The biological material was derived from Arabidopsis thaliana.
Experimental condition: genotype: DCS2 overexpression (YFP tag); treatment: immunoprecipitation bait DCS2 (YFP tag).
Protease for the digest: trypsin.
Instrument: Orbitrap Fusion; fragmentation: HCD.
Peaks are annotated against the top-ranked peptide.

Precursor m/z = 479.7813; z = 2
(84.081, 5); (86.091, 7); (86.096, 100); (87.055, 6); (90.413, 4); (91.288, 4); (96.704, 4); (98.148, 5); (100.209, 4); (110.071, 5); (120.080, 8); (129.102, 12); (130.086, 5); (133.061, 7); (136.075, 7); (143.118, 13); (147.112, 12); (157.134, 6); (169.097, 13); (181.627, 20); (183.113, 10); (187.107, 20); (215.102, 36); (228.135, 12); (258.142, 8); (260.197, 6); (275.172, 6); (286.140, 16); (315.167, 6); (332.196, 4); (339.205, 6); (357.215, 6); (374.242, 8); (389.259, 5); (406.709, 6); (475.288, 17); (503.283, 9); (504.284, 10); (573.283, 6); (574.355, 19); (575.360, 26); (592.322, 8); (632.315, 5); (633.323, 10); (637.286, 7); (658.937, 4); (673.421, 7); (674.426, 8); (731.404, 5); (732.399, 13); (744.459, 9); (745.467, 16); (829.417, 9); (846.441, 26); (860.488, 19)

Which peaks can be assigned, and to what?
[(147.112, "y1 +K"), (260.197, "y2 +L"), (374.242, "y3 +N"), (475.288, "y4 +T"), (574.355, "y5 +V"), (673.421, "y6 +V"), (744.459, "y7 +A"), (215.102, "b2 +VD"), (286.140, "b3 +A"), (129.102, "y1-H2O"), (130.086, "y1-NH3"), (357.215, "y3-NH3"), (187.107, "a2"), (258.142, "a3"), (228.135, "int(NL)"), (315.167, "int(VTN)"), (84.081, "imm. K-NH3"), (86.096, "imm. L/I"), (87.055, "imm. N")]

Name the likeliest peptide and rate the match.
VDAVVTNLK (prob. 0.99)

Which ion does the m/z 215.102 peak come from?
The signal at m/z 215.102 corresponds to b2, namely the first 2 residues (VD), charge 1+.

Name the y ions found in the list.
y1, y2, y3, y4, y5, y6 and y7.

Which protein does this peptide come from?
Chaperonin CPN60, mitochondrial (CPN60, P29197), residues 154 to 162 (not unique: other genes encoding it, 1).

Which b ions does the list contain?
b2 and b3.